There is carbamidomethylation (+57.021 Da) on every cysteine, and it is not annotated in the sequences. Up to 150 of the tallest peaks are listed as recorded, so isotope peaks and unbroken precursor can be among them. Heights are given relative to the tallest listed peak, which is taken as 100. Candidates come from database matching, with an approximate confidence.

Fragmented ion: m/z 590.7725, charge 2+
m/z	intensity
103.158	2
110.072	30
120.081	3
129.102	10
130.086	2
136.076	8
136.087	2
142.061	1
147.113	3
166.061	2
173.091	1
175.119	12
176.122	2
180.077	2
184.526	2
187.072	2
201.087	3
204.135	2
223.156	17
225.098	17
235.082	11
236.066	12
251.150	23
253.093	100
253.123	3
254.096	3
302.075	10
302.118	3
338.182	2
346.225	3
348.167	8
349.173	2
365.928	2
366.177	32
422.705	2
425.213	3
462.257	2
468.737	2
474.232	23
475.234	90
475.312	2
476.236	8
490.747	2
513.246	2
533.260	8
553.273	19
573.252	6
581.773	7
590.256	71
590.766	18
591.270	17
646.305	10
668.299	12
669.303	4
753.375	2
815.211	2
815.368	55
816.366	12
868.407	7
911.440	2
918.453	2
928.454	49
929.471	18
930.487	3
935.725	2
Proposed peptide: DHLFDQSYR (confidence 0.99)
Chemical formula: C52H73N15O17
Calculated monoisotopic mass: 1179.5309 Da
Precursor mass error: -0.4 ppm
Share of listed intensity explained: 55%
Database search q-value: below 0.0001
Order taken from the database: none
Marked peaks:
110.07 Imm-H
120.08 Imm-F
136.08 Imm-Y
175.12 y1
176.12 y1 13C
223.16 int HL-CO
225.10 a2
235.08 b2-H2O
251.15 int HL
253.09 b2
254.10 b2 13C
338.18 y2
348.17 b3-H2O
366.18 b3
425.21 y3
513.25 b4
533.26 y8(2+)
553.27 y4
581.77 precursor-H2O(2+)
668.30 y5
669.30 y5 13C
815.37 y6
816.37 y6 13C
928.45 y7
Likely co-fragmented peptide: EAIDGAYIDSK/2 at m/z 591.29, with y1 147.11, b2 201.09, y3 349.17, y4 462.26, y7 753.38, y8 868.41

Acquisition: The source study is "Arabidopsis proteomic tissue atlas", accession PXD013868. Source organism: Arabidopsis thaliana. Experimental condition: strain: Columbia-0; genotype: wild type. The proteins underwent trypsin digestion. The measurements used Q Exactive HF as the mass spectrometer and HCD for fragmentation.